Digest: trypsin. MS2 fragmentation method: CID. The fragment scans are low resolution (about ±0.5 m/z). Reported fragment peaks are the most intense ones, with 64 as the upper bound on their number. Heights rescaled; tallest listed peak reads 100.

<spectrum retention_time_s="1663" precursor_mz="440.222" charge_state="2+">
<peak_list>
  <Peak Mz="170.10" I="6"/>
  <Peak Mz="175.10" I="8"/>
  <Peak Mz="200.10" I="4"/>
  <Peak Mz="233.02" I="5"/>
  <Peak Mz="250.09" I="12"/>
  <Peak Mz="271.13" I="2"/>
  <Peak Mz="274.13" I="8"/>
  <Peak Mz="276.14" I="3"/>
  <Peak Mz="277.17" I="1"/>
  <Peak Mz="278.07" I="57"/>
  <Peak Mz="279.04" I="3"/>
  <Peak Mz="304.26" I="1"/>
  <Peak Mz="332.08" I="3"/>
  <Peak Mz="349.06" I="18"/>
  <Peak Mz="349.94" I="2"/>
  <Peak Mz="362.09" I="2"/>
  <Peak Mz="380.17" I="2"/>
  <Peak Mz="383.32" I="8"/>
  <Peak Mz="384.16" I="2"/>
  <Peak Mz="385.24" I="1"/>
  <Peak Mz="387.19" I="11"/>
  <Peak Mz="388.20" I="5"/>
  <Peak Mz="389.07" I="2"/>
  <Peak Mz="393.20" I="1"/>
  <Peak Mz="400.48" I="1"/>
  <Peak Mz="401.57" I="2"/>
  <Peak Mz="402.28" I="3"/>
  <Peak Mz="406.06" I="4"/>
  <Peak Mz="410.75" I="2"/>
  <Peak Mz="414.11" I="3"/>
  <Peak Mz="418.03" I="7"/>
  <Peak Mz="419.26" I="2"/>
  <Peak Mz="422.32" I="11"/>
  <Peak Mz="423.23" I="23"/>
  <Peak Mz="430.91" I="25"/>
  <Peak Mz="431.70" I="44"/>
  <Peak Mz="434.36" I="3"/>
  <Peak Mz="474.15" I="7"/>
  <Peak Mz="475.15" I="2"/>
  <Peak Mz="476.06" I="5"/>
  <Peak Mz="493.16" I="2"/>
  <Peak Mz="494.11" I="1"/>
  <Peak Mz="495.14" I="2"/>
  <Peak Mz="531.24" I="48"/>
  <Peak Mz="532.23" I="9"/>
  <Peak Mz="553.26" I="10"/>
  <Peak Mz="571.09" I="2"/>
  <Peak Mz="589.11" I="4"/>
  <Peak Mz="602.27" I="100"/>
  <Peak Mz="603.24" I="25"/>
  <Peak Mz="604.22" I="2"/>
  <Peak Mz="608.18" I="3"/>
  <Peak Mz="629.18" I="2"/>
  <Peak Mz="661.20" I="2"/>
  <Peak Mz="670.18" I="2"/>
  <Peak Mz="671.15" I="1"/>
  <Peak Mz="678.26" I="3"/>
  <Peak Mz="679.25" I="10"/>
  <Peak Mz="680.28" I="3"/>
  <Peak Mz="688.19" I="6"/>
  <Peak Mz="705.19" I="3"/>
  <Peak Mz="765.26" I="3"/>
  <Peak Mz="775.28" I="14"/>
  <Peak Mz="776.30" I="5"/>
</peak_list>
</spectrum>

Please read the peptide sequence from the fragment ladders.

The precursor, m/z 440.222 with charge state 2+, has neutral mass 878.429 Da.

y series, read from the C-terminus, starting from water plus a proton (19.018):
y1 175.10: +156.08 = R
y2 274.13: +99.03 = V
y3 387.19: +113.06 = L/I
y4 474.15: +86.96 = S
y5 531.24: +57.09 = G
y6 602.27: +71.03 = A
y7 765.26: +162.99 = a gap consistent with Y
Taking the last y ion from MH+ leaves 114.18 = N

b ions: N-terminus first, starting mass one proton (1.007):
b2 278.07: +277.06 = a gap that fits N + Y (order open)
b3 349.06: +70.99 = A
b4 406.06: +57.00 = G
b5 493.16: +87.10 = S
b7 705.19: +212.03 = a gap that fits D + P, or L/I + V (order open)
Subtract the last b ion from the whole peptide (MH+, less water): 156.24 = R

These singly charged ions give only part of the sequence: N<gap 162.99>AGSLVR. Read L as L or I.

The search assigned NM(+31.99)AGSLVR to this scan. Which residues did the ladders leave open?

The gap of 162.99 is M(+31.99), calculated 163.030.
The whole peptide comes to 878.428 Da, against 878.429 measured.

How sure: 90%
What each peak is: y1+ +R 175.10, y2+ +V 274.13, y3+ +L 387.19, y4+ +S 474.15, y5+ +G 531.24, y6+ +A 602.27, y7+ +M(+31.99) 765.26, y7++ 383.32, b2+ +NM(+31.99) 278.07, b3+ +A 349.06, b4+ +G 406.06, b5+ +S 493.16, b7+ +LV 705.19, b3-NH3+ 332.08, b5-NH3+ 476.06, b6-NH3+ 589.11, b7-NH3+ 688.19, a2+ 250.09, precursor-H2O++ 431.70, y5+ isotope 532.23, y6+ isotope 603.24